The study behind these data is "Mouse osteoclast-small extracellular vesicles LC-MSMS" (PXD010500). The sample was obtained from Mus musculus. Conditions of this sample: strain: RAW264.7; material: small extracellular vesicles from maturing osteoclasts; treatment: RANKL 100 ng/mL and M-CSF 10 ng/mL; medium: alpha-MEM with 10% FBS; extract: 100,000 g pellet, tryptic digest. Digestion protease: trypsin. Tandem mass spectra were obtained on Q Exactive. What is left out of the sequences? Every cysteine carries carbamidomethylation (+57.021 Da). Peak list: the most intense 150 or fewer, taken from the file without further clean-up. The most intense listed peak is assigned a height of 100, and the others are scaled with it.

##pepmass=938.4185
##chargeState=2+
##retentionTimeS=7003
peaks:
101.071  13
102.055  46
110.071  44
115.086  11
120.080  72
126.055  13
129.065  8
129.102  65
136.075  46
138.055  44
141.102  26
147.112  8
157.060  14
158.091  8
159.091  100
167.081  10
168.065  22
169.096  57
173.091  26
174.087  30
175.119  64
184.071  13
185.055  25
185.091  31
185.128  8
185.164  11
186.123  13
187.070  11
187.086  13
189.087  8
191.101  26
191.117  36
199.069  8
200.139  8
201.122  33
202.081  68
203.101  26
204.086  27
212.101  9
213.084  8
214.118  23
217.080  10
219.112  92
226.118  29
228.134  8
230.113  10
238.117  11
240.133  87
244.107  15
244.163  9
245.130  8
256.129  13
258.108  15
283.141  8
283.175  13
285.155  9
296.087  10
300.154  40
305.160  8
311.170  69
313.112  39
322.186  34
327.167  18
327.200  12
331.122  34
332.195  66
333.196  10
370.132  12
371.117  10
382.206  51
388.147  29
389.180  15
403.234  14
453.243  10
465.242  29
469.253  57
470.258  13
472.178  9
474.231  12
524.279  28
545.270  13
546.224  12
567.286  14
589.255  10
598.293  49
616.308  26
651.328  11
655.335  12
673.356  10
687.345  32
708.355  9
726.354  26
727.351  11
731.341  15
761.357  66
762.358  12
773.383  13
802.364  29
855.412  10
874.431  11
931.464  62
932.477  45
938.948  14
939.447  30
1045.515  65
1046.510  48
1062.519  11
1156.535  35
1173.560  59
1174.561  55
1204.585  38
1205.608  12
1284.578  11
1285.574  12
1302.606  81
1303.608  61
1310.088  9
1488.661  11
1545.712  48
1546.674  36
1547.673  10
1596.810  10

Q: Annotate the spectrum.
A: y1 +R (175.119) | y2 +F (322.186) | y3 +F (469.253) | y4 +E (598.293) | y5 +Y (761.357) | y6 +L (874.431) | y7 +G (931.464) | y8 +N (1045.515) | y9 +Q (1173.560) | y10 +E (1302.606) | y11 +W (1488.661) | y12 +G (1545.712) | b2 +NS (202.081) | b3 +E (331.122) | b4 +G (388.147) | y1-NH3 (158.091) | y2-NH3 (305.160) | y9-NH3 (1156.535) | y10-H2O (1284.578) | y10-NH3 (1285.574) | b2-H2O (184.071) | b2-NH3 (185.055) | b3-H2O (313.112) | b4-H2O (370.132) | b4-NH3 (371.117) | a2 (174.087) | EG internal (187.070) | SE-CO internal (189.087) | SE-H2O internal (199.069) | SE internal (217.080) | EQ-CO internal (230.113) | GW internal (244.107) | EQ internal (258.108) | NGL internal (285.155) | immonium Q (101.071) | immonium E (102.055) | immonium F (120.080) | immonium Y (136.075) | immonium W (159.091) | y3 isotope (470.258) | y5 isotope (762.358) | y8 isotope (1046.510) | y9 isotope (1174.561) | y10 isotope (1303.608)

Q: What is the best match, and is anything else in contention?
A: NSEGWEQNGLYEFFR, 99%

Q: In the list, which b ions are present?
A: b2, b3 and b4.

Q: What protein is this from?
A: Calcium homeostasis endoplasmic reticulum protein (Cherp, Q8CGZ0), residues 713 to 727.

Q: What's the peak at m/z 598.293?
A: Assignment for m/z 598.293: y4, i.e. the last 4 residues (EFFR), charge 1+.

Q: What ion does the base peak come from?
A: The peak at m/z 159.091 is assigned to immonium W, which represents the immonium ion of tryptophan.